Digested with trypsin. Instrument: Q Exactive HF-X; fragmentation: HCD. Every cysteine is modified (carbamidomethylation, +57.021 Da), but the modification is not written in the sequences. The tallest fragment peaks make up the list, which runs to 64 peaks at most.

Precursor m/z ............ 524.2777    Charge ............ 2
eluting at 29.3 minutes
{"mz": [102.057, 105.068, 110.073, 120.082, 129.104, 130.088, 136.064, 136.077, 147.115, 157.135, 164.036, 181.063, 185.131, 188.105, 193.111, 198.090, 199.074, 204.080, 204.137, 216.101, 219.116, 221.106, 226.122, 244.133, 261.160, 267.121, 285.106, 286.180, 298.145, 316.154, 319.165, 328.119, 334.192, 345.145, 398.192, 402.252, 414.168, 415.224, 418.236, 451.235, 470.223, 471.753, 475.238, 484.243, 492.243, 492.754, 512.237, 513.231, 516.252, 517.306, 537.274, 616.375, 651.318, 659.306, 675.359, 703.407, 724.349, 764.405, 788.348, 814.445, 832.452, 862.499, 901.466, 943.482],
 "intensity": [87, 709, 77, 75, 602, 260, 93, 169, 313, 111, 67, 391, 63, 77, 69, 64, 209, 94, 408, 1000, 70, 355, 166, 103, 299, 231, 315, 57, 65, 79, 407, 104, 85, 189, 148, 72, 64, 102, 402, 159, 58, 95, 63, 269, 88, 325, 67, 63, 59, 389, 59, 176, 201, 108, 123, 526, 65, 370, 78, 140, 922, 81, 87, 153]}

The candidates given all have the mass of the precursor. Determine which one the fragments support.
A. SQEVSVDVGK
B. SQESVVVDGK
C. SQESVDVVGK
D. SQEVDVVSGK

Select B (SQESVVVDGK). b and y ions matched in the spectrum: 8 for A, 10 for B, 8 for C and 6 for D.

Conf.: almost certain
What each peak is: 147.12 = y1; 204.14 = y2; 319.17 = y3; 418.24 = y4; 517.31 = y5; 616.38 = y6; 703.41 = y7; 832.45 = y8; 216.10 = b2; 345.15 = b3; 129.10 = y1-H2O; 130.09 = y1-NH3; 814.45 = y8-H2O; 943.48 = y9-NH3; 471.75 = y9-H2O^2+; 198.09 = b2-H2O; 199.07 = b2-NH3; 328.12 = b3-NH3; 414.17 = b4-H2O; 188.11 = a2; 286.18 = internal SVV; 298.15 = internal ESV-H2O; 316.15 = internal ESV; 415.22 = internal ESVV; 102.06 = imm. E
Probably mixed in: M[+15.9949]HLNFENK (2+), giving 261.16 = y2; 285.11 = b2; 398.19 = b3; 512.24 = b4; 537.27 = y4; 651.32 = y5; 659.31 = b5; 764.41 = y6; 788.35 = b6; 901.47 = y7